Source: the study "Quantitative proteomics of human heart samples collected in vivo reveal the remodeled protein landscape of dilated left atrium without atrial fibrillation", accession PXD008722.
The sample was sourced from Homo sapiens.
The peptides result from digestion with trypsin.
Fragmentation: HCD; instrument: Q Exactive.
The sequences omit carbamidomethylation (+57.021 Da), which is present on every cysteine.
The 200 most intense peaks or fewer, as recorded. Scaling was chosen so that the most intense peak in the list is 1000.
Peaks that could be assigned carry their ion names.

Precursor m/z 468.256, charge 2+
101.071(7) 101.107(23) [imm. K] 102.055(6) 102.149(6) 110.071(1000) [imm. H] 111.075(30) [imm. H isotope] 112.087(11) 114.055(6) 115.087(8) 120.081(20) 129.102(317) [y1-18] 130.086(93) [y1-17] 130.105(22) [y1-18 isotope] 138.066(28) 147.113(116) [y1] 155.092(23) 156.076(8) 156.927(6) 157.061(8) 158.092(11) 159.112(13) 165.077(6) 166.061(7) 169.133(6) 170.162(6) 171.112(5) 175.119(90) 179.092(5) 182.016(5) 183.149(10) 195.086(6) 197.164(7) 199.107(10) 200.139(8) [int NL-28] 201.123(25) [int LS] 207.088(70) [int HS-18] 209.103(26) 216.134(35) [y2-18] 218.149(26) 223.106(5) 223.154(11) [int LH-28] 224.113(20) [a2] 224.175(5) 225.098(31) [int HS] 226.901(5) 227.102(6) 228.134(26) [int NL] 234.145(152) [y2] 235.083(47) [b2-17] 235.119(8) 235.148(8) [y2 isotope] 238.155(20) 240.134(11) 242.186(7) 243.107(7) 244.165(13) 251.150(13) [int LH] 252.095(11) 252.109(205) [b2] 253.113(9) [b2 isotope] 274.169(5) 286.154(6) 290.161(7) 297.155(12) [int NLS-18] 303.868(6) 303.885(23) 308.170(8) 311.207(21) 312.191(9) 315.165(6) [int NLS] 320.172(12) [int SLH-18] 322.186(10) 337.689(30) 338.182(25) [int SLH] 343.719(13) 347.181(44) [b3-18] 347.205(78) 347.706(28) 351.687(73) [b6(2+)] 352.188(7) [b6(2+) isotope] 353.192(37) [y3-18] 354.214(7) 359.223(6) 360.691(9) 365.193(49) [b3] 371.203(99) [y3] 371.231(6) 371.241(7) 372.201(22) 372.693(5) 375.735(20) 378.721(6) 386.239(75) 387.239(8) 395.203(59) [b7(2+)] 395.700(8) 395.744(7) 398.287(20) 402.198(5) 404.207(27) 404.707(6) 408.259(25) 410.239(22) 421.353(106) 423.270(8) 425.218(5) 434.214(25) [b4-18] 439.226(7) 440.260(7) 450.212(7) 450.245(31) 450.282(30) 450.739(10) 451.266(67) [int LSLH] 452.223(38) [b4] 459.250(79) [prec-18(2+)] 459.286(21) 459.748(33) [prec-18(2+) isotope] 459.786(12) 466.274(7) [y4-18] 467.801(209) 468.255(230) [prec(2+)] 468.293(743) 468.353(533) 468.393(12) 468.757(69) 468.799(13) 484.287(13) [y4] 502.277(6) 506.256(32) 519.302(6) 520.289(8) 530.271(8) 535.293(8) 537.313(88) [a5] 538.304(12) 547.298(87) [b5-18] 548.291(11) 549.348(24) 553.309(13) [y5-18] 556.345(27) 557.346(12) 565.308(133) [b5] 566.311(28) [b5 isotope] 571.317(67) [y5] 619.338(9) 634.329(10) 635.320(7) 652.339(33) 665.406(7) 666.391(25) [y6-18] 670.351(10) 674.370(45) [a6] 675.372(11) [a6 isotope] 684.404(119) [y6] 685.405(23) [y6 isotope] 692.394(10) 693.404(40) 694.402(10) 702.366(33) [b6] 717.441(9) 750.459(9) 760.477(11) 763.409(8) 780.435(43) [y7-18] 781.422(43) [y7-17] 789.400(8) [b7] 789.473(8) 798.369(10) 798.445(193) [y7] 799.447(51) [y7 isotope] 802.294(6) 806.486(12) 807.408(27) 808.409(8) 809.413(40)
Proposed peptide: HNLSLHSK, probability 99%
Modified residues: none; Chemical formula: C40H66N14O12; Monoisotopic mass: 934.4985 Da; Explained intensity: 56%; Bonds covered: 7 of 7; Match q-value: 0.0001; Order not shown by the fragments: none